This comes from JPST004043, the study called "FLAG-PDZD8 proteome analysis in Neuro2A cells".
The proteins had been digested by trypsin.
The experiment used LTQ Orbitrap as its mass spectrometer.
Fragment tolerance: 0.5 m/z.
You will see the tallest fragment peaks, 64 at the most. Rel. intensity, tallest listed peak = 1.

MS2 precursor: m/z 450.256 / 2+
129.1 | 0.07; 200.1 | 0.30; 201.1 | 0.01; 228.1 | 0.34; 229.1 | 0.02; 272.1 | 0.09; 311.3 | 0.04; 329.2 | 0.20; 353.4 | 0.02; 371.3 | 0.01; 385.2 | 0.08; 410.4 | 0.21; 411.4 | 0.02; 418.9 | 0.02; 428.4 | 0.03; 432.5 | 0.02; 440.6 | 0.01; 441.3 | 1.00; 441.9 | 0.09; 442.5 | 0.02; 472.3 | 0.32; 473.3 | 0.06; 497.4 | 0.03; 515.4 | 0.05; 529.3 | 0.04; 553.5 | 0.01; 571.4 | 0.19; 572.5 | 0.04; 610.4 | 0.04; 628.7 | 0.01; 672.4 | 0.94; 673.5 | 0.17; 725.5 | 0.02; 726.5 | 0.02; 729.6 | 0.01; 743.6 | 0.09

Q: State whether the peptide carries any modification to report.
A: Yes (carbamidomethylation on the N-terminus).

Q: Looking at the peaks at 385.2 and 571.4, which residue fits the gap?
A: Difference 186.2, in line with tryptophan (W) (residue mass 186.1).

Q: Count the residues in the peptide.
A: Peptide length = 7 residues.

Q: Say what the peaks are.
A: {"y2": 272.1, "y3": 385.2, "y4": 571.4, "y5": 672.4, "b2": 228.1, "b3": 329.2, "b4": 515.4, "b6": 725.5, "b3-H2O": 311.3, "b4-H2O": 497.4, "b5-H2O": 610.4, "a2": 200.1, "p-H2O++": 441.3, "y4 isotope": 572.5, "y5 isotope": 673.5}

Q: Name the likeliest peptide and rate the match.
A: [Carbamidomethyl]-LGTWLPR
Probability correct: 85%

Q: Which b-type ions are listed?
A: b2, b3, b4 and b6.

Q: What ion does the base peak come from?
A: Identity of m/z 441.3: p-H2O++ - the whole peptide after loss of water.

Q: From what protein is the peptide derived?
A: NSFL1 cofactor p47 (Q8C2C1), residues 131 to 137.